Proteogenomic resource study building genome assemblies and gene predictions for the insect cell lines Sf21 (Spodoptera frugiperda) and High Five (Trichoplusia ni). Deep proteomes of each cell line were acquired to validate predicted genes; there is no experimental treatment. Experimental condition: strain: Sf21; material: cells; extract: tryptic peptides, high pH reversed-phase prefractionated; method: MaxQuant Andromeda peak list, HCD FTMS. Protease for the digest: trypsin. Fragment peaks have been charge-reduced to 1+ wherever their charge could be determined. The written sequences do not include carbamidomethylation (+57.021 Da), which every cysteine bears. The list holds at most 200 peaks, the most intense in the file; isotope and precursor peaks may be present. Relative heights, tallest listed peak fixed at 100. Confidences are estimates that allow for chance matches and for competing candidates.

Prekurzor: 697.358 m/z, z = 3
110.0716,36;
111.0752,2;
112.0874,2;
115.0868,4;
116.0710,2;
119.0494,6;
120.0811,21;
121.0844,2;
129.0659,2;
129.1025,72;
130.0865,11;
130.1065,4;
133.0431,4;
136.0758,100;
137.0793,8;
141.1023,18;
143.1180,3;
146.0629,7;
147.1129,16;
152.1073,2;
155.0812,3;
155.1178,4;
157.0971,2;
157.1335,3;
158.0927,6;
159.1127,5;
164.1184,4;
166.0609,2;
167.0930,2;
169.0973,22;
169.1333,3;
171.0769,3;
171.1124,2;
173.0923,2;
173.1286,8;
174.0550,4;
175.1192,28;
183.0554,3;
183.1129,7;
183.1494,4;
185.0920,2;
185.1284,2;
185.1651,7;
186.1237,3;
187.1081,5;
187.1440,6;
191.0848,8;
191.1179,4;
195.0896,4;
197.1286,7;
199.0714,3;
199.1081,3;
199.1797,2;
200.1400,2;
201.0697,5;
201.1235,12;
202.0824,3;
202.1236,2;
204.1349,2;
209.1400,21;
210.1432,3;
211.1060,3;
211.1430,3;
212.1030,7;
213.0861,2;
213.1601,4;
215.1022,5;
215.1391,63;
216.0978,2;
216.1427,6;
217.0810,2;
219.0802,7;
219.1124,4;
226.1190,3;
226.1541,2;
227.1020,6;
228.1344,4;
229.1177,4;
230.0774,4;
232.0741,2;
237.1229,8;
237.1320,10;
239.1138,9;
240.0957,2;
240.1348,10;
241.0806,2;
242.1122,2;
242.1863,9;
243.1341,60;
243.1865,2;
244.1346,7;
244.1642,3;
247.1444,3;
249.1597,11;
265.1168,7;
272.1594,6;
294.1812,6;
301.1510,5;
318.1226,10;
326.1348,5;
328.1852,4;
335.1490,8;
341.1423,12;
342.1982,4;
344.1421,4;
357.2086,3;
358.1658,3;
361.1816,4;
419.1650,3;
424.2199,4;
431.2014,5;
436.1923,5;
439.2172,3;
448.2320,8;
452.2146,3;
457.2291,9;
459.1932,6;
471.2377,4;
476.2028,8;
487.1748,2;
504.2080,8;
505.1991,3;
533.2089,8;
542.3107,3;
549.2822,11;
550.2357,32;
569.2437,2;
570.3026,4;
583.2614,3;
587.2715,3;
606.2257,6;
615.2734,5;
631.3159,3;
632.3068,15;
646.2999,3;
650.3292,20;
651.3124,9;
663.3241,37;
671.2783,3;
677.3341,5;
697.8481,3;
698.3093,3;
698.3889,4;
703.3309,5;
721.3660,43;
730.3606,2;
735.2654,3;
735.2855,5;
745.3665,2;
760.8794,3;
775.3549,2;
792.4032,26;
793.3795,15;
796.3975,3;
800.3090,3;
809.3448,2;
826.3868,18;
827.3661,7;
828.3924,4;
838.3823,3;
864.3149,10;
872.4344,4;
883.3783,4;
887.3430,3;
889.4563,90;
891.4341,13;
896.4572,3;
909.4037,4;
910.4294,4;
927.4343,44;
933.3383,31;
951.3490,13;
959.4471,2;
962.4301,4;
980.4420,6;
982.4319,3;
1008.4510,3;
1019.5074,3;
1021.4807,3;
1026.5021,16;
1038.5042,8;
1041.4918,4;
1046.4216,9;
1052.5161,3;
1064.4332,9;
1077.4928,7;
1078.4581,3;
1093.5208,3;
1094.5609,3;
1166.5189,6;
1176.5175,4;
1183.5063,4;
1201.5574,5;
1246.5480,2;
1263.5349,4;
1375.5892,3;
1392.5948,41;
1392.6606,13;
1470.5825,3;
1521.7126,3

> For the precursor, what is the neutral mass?
In daltons, 2089.052, from (m/z − 1.00728) × 3.

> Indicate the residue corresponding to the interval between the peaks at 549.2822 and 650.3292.
The distance between the peaks is 101.0470, which fits the residue mass of threonine (T), 101.0477.

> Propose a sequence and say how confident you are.
LEVDLKPENYPAATTICR [very high]

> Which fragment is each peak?
- Y immonium, 136.0758
- y8, 889.4563
- a2, 215.1391
- b2, 243.1341
- y6, 721.3660
- y1, 175.1192
- y7, 792.4032
- y5, 650.3292
- y12, 1392.6606
- y4, 549.2822
- y2-17, 318.1226
- PAA internal, 240.1348
- b4, 457.2291
- y2, 335.1490
- Y immonium iso1, 137.0793
- y3, 448.2320
- PENY internal, 504.2080
- b2 iso1, 244.1346
- y1-17, 158.0927
- a2 iso1, 216.1427
- VDL internal, 328.1852
- b3, 342.1982
- C(cam) immonium, 133.0431
- y8-17, 872.4344
- y9, 1052.5161
- y13^2+, 760.8794
- b4-18, 439.2172
- R-17 immonium, 112.0874